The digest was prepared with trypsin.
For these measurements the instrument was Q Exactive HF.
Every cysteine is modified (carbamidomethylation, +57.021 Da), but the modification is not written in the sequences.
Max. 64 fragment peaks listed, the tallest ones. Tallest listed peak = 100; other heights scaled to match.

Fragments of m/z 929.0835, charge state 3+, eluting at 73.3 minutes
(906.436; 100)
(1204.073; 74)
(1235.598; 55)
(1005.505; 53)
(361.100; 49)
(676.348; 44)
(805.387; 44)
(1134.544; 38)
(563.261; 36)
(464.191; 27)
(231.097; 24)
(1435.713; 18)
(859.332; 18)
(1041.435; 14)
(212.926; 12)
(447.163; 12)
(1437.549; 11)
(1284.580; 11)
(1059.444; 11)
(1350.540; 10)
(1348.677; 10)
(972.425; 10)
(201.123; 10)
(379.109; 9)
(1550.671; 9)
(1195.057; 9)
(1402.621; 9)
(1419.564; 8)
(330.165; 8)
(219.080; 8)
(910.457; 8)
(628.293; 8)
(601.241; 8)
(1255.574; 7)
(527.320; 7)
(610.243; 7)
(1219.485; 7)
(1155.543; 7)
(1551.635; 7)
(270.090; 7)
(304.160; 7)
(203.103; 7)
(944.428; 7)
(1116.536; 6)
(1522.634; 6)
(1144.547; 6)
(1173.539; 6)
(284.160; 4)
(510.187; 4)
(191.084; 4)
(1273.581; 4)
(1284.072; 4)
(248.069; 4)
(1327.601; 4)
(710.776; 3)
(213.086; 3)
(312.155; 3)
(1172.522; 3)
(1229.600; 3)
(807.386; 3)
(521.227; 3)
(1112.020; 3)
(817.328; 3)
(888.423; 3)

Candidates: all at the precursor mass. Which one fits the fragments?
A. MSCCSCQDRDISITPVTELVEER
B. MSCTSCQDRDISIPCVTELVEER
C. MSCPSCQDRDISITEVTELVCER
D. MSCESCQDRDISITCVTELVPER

C fits best. Ion types: b and y; matched: 6 for A, 7 for B, 21 for C and 6 for D.

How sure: very high
What each peak is: 191.084 a2, 201.123 int. IS, 203.103 int. TE-CO, 213.086 int. TE-H2O, 219.080 b2, 231.097 int. TE, 248.069 int. SC, 304.160 y2, 330.165 y5-NH3^2, 361.100 b3-H2O, 379.109 b3, 447.163 y3-NH3, 464.191 y3, 563.261 y4, 676.348 y5, 710.776 b12-NH3^2, 805.387 y6, 817.328 b14-H2O^2, 888.423 y7-H2O, 906.436 y7, 910.457 y15^2, 1005.505 y8, 1112.020 y18^2, 1116.536 y9-H2O, 1134.544 y9, 1155.543 y19^2, 1195.057 y20-H2O^2, 1204.073 y20^2, 1235.598 y10, 1284.072 y21^2, 1327.601 y22^2, 1348.677 y11, 1350.540 b11, 1419.564 b12-H2O, 1435.713 y12, 1437.549 b12